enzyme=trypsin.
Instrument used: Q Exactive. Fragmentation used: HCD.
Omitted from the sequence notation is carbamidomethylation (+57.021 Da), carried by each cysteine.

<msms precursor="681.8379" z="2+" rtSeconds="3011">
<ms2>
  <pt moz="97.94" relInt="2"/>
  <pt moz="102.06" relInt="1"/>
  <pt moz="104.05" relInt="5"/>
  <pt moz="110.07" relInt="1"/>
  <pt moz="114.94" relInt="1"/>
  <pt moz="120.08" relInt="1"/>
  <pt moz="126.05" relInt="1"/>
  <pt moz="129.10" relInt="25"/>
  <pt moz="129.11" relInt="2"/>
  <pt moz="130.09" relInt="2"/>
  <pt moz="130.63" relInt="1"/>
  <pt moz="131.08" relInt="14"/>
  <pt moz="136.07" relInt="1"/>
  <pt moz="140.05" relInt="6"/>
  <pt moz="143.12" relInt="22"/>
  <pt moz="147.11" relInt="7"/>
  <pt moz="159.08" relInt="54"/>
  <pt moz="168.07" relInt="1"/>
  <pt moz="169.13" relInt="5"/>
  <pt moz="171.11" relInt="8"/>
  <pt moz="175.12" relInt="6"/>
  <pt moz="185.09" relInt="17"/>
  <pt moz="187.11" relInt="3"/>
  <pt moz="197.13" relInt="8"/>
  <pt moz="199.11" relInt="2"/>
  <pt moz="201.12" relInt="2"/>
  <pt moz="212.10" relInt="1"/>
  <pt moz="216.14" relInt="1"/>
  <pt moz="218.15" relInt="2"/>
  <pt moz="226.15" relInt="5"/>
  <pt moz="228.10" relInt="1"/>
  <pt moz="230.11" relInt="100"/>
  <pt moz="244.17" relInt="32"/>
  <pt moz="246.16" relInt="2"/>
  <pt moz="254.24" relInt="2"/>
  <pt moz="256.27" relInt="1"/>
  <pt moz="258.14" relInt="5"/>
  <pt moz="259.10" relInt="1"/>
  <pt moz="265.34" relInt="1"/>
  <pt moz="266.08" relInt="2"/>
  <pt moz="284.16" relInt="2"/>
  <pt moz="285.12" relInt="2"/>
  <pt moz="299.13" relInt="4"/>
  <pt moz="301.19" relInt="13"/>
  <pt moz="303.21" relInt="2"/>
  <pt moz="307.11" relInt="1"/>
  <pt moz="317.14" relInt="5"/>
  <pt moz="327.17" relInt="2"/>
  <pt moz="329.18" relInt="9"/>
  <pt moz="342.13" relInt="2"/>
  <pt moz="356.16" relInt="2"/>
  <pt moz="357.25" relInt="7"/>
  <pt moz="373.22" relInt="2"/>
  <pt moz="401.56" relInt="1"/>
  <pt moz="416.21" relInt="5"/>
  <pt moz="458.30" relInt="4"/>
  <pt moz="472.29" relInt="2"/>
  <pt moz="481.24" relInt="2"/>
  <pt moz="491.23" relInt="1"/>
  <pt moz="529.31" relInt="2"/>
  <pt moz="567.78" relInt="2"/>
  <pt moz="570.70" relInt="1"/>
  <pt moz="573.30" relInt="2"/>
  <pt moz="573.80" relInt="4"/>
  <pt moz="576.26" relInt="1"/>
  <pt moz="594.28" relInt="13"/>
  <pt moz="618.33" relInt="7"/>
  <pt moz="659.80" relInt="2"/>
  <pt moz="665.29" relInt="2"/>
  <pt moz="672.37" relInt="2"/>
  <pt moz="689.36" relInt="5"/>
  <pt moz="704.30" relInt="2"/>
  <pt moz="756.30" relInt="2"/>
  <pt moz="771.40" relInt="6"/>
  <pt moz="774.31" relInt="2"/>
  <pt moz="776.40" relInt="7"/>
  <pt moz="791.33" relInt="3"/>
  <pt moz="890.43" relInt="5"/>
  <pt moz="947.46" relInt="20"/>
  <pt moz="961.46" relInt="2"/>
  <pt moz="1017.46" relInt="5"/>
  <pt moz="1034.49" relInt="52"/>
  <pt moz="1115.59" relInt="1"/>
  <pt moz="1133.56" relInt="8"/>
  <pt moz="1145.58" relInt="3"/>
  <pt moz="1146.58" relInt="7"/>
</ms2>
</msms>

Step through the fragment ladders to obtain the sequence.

The neutral mass calculated from the precursor m/z 681.8379 and charge 2+ is 1361.661 Da.

The y ladder begins at 19.018 (water plus a proton) and is read from the C-terminus:
y1 147.11: +128.09 = K
y2 244.17: +97.06 = P
y3 357.25: +113.08 = L/I
y4 458.30: +101.05 = T
y5 618.33: +160.03 = C(+57.02)
y6 689.36: +71.03 = A
y7 776.40: +87.04 = S
y8 890.43: +114.03 = N
y9 947.46: +57.03 = G
y10 1034.49: +87.03 = S
y11 1133.56: +99.07 = V
From the last y ion up to MH+: 229.11 = a gap that could be Q + T

b ladder, starting at 1.007 for a proton, read from the N-terminus:
b2 159.08: +158.07 = a gap that could be A + S, or G + T
b3 230.11: +71.03 = A
b4 329.18: +99.07 = V
b5 416.21: +87.03 = S

That gives {158.07}AVSGNSACTLPK; these steps do not settle the rest. I and L are not distinguished.

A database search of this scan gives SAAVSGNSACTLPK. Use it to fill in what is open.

The gap of 158.07 is SA, calculated 158.069.
The peptide's calculated mass is 1361.661 Da.

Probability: 99%
Annotated peaks:
230.11	b3
159.08	b2
1034.49	y10
244.17	y2
129.10	y1-H2O
143.12	internal-AV-CO
947.46	y9
131.08	a2
301.19	a4
594.28	y12-NH3^2+
329.18	b4
171.11	internal-AV
1133.56	y11
618.33	y5
147.11	y1
776.40	y7
357.25	y3
890.43	y8
689.36	y6
258.14	internal-AVS
416.21	b5
1017.46	y10-NH3
226.15	y2-H2O
458.30	y4
187.11	internal-VS
130.09	y1-NH3
259.10	internal-SGN
212.10	b3-H2O